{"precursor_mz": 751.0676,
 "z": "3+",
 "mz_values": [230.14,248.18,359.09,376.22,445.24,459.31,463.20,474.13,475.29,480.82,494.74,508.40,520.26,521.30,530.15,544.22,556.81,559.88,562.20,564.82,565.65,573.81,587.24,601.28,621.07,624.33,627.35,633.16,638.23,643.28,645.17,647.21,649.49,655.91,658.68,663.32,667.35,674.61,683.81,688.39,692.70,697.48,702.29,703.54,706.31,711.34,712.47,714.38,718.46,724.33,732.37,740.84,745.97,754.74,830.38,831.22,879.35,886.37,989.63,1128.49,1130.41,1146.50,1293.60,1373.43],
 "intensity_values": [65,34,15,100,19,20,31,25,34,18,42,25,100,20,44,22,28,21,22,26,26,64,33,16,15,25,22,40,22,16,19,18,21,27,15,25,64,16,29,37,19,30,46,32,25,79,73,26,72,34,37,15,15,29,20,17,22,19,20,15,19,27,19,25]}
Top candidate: (+229.16)-SRPFTVAASFQS(+79.97)TSVK(+229.16) (prob. 0.65) / (+229.16)-SRPFTVAASFQSTS(+79.97)VK(+229.16) (prob. 0.25) / (+229.16)-SRPFTVAASFQST(+79.97)SVK(+229.16) (prob. 0.05)
Protein: LIM domain and actin-binding protein 1 (LIMA1, Q9UHB6)
Protein positions: 588-603
Species: Homo sapiens
Precursor neutral mass: 2250.181 Da
Annotated peaks, taking the likeliest candidate: 376.22 [y1]; 445.24 [a2]; 459.31 [b6^2]; 475.29 [y2]; 494.74 [b7^2]; 530.15 [b8^2]; 562.20 [y3]; 564.82 [b9-H2O^2]; 573.81 [b9^2]; 647.21 [b10^2]; 663.32 [y4]; 711.34 [b11^2]; 718.46 [precursor-H3PO4^3]; 732.37 [y5-H3PO4]; 745.97 [b12-H3PO4^2]; 830.38 [y5]; 1146.50 [b9]; 1293.60 [b10]

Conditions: Source organism: Homo sapiens. Sample conditions: material: liver biopsy; clinical group: chronic hepatitis C virus infection; treatment: before and after direct-acting antiviral therapy mixed in TMT plex. Instrument for these spectra: Orbitrap Fusion. MS2 resolution: low (0.5 m/z tolerance).